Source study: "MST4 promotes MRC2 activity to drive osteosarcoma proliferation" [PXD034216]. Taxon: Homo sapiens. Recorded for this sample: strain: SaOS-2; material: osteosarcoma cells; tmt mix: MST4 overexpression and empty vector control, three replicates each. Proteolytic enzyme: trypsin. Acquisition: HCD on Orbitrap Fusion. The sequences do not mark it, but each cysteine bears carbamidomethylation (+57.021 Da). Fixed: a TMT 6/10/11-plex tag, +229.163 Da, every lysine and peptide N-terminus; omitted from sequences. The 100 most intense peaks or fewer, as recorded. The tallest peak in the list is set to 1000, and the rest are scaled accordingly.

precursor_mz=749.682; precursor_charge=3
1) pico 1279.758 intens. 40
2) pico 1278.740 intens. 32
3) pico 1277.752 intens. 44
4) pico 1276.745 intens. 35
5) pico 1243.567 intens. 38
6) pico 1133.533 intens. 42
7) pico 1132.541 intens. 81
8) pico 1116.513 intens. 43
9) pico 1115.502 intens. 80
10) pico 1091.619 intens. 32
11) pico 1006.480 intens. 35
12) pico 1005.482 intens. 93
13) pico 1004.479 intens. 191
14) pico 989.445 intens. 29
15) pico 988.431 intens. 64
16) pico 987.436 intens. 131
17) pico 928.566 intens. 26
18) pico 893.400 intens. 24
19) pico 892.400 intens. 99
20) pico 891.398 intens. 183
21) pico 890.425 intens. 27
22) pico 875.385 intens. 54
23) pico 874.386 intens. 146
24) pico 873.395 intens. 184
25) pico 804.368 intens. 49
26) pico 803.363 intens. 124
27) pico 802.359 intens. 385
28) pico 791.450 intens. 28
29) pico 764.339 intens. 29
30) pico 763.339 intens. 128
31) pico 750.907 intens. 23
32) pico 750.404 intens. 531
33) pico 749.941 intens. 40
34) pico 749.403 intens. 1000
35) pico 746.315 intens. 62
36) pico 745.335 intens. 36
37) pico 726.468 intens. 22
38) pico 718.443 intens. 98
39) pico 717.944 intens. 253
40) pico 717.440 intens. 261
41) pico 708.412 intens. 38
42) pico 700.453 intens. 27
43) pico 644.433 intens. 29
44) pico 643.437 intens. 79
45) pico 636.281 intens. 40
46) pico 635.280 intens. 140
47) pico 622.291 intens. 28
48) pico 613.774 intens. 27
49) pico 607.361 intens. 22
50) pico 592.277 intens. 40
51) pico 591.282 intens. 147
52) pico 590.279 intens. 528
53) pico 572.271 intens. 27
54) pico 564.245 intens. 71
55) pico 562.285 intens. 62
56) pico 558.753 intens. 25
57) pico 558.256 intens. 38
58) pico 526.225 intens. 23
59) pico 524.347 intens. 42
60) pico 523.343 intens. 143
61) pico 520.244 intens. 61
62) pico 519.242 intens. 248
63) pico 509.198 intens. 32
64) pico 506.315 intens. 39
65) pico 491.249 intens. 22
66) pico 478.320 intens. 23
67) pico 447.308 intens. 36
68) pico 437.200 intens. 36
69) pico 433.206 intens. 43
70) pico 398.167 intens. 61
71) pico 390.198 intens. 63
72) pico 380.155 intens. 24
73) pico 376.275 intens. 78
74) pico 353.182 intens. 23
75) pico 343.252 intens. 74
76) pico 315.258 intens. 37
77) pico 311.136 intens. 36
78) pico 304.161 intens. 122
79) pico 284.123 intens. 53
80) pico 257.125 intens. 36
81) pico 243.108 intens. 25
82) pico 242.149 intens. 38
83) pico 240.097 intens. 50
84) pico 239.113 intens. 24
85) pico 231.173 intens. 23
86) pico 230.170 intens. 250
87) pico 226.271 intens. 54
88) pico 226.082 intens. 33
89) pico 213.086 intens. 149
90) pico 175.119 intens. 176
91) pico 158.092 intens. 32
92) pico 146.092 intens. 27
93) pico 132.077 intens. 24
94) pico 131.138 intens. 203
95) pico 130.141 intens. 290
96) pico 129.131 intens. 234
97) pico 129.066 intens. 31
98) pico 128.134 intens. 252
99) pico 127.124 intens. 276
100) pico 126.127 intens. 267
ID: CEAPDANQQLQQAMEER
Chance of being right: 99%
Mods: only the fixed ones
Formula: C87[13C]4H148N27[15N]O34S2
Bonds covered: 15 of 16
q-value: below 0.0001
Protein: Golgin subfamily A member 2 (GOLGA2, Q08379)
Location: 356-372
Species: Homo sapiens
Peaks accounted for: b3 590.279, b5 802.359, reporter 130.141, reporter 127.124, reporter 126.127, reporter 128.134, tag ion 230.170, b2 519.242, reporter 129.131, reporter 131.138, y8 1004.479, b6 873.395, y7 891.398, y1 175.119, int PD 213.086, b3 isotope 591.282, y5 635.280, b7 987.436, y6 763.339, b5 isotope 803.363, y2 304.161, y7 isotope 892.400, y8 isotope 1005.482, y9 1132.541, b8 1115.502, y4 564.245, b1 390.198, a3 562.285, y6-17 746.315, b2 isotope 520.244, int PDAN 398.167, int APD 284.123, b5 2nd isotope 804.368, y3 433.206, b8 isotope 1116.513, y5 isotope 636.281, y9-17^2+ 558.256, int QL 242.149, y7-18^2+ 437.200, y6-18 745.335, int QQ 257.125, y8 2nd isotope 1006.480, y1-17 158.092, y6 isotope 764.339, y10-17^2+ 622.291, b3-18 572.271, int NQ 243.108, y9-17^2+ isotope 558.753, y7 2nd isotope 893.400, tag ion isotope 231.173, int PDANQ 526.225, a2 491.249